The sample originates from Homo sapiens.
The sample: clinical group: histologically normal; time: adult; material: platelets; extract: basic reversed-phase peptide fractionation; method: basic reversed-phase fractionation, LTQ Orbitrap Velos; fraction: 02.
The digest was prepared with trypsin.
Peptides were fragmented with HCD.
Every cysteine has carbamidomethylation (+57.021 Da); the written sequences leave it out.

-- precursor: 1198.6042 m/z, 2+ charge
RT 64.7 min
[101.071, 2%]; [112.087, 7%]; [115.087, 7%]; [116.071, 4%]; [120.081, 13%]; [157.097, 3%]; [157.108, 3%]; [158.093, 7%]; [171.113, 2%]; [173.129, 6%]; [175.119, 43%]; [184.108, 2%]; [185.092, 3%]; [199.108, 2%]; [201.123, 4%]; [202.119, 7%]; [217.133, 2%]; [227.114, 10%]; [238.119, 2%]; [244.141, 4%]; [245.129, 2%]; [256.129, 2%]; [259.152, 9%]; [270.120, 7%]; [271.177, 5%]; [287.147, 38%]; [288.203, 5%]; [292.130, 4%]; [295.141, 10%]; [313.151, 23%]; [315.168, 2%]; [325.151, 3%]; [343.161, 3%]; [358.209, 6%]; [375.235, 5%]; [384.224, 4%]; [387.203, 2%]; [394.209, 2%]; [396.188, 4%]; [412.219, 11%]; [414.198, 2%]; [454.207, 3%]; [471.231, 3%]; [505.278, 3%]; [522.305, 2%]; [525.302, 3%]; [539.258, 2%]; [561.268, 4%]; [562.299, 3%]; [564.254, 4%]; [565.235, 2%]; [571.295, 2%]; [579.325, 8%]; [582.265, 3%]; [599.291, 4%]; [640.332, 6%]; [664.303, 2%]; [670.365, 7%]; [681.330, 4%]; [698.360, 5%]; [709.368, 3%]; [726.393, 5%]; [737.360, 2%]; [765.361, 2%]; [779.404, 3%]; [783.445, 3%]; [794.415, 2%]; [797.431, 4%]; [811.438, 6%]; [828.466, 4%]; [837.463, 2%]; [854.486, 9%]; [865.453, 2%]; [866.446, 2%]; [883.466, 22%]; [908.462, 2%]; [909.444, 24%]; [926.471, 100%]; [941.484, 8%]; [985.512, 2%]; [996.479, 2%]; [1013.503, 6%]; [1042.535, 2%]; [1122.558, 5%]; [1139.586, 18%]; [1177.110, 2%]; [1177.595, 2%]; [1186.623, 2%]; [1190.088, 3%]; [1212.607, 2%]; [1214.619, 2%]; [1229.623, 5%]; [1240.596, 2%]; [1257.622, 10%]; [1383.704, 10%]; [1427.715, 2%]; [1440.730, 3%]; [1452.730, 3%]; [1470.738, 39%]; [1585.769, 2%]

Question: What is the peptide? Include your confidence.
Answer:
#1 (carb)-SRPSQVLDSPFPTGSAFGFSLR (firm, 99%)

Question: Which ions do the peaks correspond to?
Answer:
m/z 175.119: y1
m/z 288.203: y2
m/z 375.235: y3
m/z 522.305: y4
m/z 579.325: y5
m/z 726.393: y6
m/z 797.431: y7
m/z 941.484: y9
m/z 1042.535: y10
m/z 1139.586: y11
m/z 1383.704: y13
m/z 1470.738: y14
m/z 1585.769: y15
m/z 287.147: b2
m/z 471.231: b4
m/z 599.291: b5
m/z 698.360: b6
m/z 811.438: b7
m/z 926.471: b8
m/z 1013.503: b9
m/z 1257.622: b11
m/z 909.444: b17^2
m/z 157.108: y1-18
m/z 158.093: y1-17
m/z 271.177: y2-17
m/z 358.209: y3-17
m/z 505.278: y4-17
m/z 562.299: y5-17
m/z 709.368: y6-17
m/z 866.446: y8-18
m/z 1122.558: y11-17
m/z 1452.730: y14-18
m/z 270.120: b2-17
m/z 454.207: b4-17
m/z 582.265: b5-17
m/z 681.330: b6-17
m/z 794.415: b7-17
m/z 908.462: b8-18
m/z 996.479: b9-17
m/z 1240.596: b11-17
m/z 259.152: a2
m/z 571.295: a5
m/z 670.365: a6
m/z 783.445: a7
m/z 985.512: a9
m/z 1229.623: a11
m/z 1190.088: precursor-17^2
m/z 157.097: int PS-28
m/z 171.113: int PT-28
m/z 173.129: int SL-28
m/z 185.092: int PS
m/z 199.108: int PT
m/z 201.123: int SL
m/z 217.133: int PF-28
m/z 238.119: int PTG-18
m/z 245.129: int PF
m/z 256.129: int PTG
m/z 292.130: int GFS
m/z 295.141: int PSQ-18
m/z 313.151: int PSQ
m/z 315.168: int SQV
m/z 343.161: int PTGS
m/z 412.219: int PSQV
m/z 414.198: int PTGSA
m/z 525.302: int PSQVL
m/z 561.268: int PTGSAF
m/z 640.332: int PSQVLD
m/z 101.071: imm(Q)
m/z 112.087: imm(R-17)
m/z 120.081: imm(F)

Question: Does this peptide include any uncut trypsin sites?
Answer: Missed cleavages: none.